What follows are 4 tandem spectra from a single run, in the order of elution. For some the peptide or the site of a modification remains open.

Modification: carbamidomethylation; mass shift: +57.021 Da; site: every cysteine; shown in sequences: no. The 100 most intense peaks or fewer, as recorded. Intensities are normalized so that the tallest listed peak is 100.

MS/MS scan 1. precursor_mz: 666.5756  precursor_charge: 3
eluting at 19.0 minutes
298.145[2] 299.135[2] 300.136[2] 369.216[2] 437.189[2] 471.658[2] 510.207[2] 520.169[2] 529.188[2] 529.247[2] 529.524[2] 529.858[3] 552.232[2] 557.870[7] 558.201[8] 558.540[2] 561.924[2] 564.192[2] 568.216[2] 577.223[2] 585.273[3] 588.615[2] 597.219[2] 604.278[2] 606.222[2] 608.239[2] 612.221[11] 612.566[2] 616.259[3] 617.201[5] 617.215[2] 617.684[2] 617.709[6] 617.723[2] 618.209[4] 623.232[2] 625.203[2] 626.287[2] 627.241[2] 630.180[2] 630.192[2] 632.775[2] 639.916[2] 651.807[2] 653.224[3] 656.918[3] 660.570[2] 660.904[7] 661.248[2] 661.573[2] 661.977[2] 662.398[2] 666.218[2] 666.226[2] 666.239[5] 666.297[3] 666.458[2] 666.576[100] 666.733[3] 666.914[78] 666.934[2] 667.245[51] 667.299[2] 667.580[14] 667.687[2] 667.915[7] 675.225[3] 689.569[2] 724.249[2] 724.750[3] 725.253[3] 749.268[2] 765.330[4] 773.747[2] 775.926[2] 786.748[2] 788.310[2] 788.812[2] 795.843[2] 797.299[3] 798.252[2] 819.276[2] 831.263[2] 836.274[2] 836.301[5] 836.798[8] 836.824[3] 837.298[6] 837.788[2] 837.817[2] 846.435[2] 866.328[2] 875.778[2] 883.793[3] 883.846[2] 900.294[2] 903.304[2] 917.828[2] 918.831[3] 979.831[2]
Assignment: YYSHVDY(+79.97)RDY(+79.97)DEGR
Estimated probability: 99%
Fragment assignments: 299.135 -> a2+, 557.870 -> y12+++, 558.201 -> y12+++ 13C, 558.540 -> y12+++ 13C2, 612.221 -> y13+++, 617.201 -> y8++, 617.709 -> y8++ 13C, 618.209 -> y8++ 13C2, 660.570 -> precursor-H2O+++, 660.904 -> precursor-NH3+++, 666.576 -> precursor+++, 666.914 -> precursor+++ 13C, 667.245 -> precursor+++ 13C2, 667.580 -> precursor+++ 13C3, 724.249 -> y10++, 724.750 -> y10++ 13C, 725.253 -> y10++ 13C2, 765.330 -> b6+, 819.276 -> b11++, 836.301 -> y12++, 836.798 -> y12++ 13C, 837.298 -> y12++ 13C2, 883.793 -> b12++, 903.304 -> b13-H2O++, 917.828 -> y13++

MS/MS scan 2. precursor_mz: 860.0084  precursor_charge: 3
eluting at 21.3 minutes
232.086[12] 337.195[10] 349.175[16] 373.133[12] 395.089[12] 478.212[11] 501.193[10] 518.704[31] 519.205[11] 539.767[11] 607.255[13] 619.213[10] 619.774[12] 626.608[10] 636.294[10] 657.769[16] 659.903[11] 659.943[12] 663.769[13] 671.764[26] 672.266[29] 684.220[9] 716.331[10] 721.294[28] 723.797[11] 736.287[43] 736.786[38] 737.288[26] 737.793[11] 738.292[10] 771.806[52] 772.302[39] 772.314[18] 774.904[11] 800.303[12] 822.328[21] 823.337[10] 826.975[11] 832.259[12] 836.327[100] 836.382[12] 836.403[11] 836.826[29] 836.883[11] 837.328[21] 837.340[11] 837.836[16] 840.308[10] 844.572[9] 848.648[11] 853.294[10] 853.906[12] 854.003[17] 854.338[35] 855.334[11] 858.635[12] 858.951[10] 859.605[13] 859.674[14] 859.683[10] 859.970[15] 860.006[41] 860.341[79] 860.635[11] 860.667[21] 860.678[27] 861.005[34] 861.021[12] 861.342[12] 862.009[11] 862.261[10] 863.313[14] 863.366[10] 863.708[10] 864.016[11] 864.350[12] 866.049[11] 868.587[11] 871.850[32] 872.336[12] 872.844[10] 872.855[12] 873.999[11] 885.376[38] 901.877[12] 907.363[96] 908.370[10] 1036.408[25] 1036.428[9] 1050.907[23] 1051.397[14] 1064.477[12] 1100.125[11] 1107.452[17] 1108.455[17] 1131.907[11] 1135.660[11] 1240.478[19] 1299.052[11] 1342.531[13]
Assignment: VTETSSHDIY(+79.97)EEAEADNEESDK
Estimated probability: 75%
Fragment assignments: 349.175 -> y3+, 373.133 -> internal NEE, 478.212 -> y4+, 518.704 -> y9++, 519.205 -> y9++ 13C, 607.255 -> y5+, 671.764 -> b11++, 672.266 -> b11++ 13C, 721.294 -> y6+, 736.287 -> b12++, 736.786 -> b12++ 13C, 737.288 -> b12++ 13C2, 737.793 -> b12++ 13C3, 771.806 -> b13++, 772.302 -> b13++ 13C, 772.314 -> b13++ 13C, 836.327 -> y7+, 854.003 -> precursor-H2O+++, 854.338 -> precursor-NH3+++, 860.006 -> precursor+++, 860.341 -> precursor+++ 13C, 860.667 -> precursor+++ 13C2, 860.678 -> precursor+++ 13C2, 861.005 -> precursor+++ 13C3, 871.850 -> b15++, 907.363 -> y8+, 908.370 -> y8+ 13C, 1036.408 -> y9+, 1050.907 -> b18++, 1107.452 -> y10+, 1108.455 -> y10+ 13C, 1342.531 -> b11+

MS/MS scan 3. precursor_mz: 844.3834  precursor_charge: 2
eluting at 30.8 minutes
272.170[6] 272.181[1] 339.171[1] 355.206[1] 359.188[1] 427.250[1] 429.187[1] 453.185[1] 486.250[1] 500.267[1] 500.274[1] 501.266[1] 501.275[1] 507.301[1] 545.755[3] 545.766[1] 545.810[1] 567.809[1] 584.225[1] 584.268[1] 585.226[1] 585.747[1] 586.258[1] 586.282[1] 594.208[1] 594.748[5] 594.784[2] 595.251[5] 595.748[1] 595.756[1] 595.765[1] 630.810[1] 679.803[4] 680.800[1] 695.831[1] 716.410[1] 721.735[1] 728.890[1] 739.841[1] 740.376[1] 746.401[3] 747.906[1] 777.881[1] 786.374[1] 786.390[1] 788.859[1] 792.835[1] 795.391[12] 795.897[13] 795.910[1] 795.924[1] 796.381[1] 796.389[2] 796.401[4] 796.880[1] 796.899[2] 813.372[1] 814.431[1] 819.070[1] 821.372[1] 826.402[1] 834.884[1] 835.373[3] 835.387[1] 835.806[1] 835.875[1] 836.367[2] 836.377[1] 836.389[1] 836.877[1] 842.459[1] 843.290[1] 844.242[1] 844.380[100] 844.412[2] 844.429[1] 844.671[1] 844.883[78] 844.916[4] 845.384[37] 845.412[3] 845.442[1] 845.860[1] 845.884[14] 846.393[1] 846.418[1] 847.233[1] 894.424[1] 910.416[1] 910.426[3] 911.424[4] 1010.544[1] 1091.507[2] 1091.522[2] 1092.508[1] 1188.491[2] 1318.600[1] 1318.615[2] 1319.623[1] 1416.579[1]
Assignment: ISEGLPT(+79.97)PTKMT(+79.97)PR
Estimated probability: 98%
Fragment assignments: 272.170 -> y2+, 355.206 -> y3-H3PO4+, 453.185 -> y3+, 486.250 -> y4-H3PO4+, 500.274 -> b5+, 501.275 -> b5+ 13C, 545.755 -> y9-H3PO4++, 584.225 -> y4+, 585.747 -> y9-H2O++, 594.748 -> y9++, 595.251 -> y9++ 13C, 595.748 -> y9++ 13C2, 595.756 -> y9++ 13C2, 630.810 -> y11-H3PO4++, 679.803 -> y11++, 795.391 -> precursor-H3PO4++, 795.897 -> precursor-H3PO4++ 13C, 813.372 -> y6+, 835.373 -> precursor-H2O++, 835.875 -> precursor-H2O++ 13C, 836.377 -> precursor-H2O++ 13C2, 836.877 -> precursor-H2O++ 13C3, 844.380 -> precursor++, 910.426 -> y7+, 1188.491 -> y9+, 1318.615 -> b12-H3PO4+, 1319.623 -> b12-H3PO4+ 13C, 1416.579 -> b12+

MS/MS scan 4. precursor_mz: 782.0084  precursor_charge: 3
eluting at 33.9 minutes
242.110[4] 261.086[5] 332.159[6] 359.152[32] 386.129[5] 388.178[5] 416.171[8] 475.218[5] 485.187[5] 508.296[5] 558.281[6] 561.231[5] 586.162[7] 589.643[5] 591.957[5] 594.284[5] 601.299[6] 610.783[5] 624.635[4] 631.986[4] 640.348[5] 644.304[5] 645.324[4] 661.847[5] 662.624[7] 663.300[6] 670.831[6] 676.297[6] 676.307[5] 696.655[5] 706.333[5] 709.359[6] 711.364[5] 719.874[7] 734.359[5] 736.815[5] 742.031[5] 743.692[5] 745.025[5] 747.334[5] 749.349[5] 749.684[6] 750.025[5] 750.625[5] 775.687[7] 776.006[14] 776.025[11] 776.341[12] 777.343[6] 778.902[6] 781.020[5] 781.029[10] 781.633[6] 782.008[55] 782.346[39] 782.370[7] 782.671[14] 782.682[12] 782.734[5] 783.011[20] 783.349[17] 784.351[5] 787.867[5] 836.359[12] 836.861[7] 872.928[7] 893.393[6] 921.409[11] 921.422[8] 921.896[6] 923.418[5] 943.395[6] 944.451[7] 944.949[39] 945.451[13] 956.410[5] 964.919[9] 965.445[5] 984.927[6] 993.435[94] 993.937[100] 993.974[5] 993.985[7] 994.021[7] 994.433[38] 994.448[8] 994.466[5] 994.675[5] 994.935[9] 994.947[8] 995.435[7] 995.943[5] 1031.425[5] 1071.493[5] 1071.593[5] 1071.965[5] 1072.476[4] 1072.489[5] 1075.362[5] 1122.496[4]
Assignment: DSGVGSGLEAQESWERLS(+79.97)DGGK
Estimated probability: 60%
Not ruled out: DSGVGSGLEAQES(+79.97)WERLSDGGK (prob. 30%)
The peaks do not settle the modification site.
Fragment assignments (top candidate): 359.152 -> b4+, 416.171 -> b5+, 558.281 -> y6-H3PO4+, 749.349 -> precursor-H3PO4+++, 749.684 -> precursor-H3PO4+++ 13C, 750.025 -> precursor-H3PO4+++ 13C2, 776.006 -> precursor-H2O+++, 776.341 -> precursor-H2O+++ 13C, 782.008 -> precursor+++, 782.346 -> precursor+++ 13C, 782.682 -> precursor+++ 13C2, 783.011 -> precursor+++ 13C3, 836.359 -> y14++, 836.861 -> y14++ 13C, 921.409 -> y16++, 923.418 -> y8-H2O+, 944.451 -> y18-H3PO4++, 956.410 -> y17-NH3++, 964.919 -> y17++, 984.927 -> b18++, 993.435 -> y18++, 993.937 -> y18++ 13C, 993.974 -> y19-H3PO4++, 1071.493 -> y20++

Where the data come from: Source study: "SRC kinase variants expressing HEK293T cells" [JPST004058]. The sample is from Homo sapiens. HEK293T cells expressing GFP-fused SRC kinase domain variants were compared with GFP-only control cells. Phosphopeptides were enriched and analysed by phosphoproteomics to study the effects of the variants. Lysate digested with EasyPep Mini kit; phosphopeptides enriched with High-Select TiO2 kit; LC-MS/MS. Sample conditions: strain: HEK293T; material: cell lysate; extract: TiO2 phosphopeptide enrichment. The protease used was trypsin.